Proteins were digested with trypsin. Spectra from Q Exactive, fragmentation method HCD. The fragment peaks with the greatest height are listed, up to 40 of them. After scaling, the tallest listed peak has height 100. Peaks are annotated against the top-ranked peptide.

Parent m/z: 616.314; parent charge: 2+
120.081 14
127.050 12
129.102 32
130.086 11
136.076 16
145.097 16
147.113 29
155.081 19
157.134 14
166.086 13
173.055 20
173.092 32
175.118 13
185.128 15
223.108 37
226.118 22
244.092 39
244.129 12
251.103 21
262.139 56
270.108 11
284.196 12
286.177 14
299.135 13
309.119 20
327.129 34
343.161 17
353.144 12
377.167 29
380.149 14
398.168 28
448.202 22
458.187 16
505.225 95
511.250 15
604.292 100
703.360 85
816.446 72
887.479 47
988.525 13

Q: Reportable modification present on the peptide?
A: The answer is no.

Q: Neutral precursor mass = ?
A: The m/z less the proton mass (1.00728), all multiplied by 2, is 1230.613 Da.

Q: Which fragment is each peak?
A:
147.113	y1 +K
262.139	y2 +D
377.167	y3 +D
448.202	y4 +A
505.225	y5 +G
604.292	y6 +V
703.360	y7 +V
816.446	y8 +L
887.479	y9 +A
988.525	y10 +T
173.055	b2 +GD
244.092	b3 +A
129.102	y1-H2O
130.086	y1-NH3
244.129	y2-H2O
327.129	b4-H2O
398.168	b5-H2O
511.250	b6-H2O
145.097	int. AT-CO
155.081	int. AT-H2O
157.134	int. AL-CO
173.092	int. AT
185.128	int. AL
284.196	int. ALV
286.177	int. TAL
343.161	int. VGAD

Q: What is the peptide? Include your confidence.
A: GDATALVVGADDK (very strong, 99%)

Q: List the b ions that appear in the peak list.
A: b2 and b3.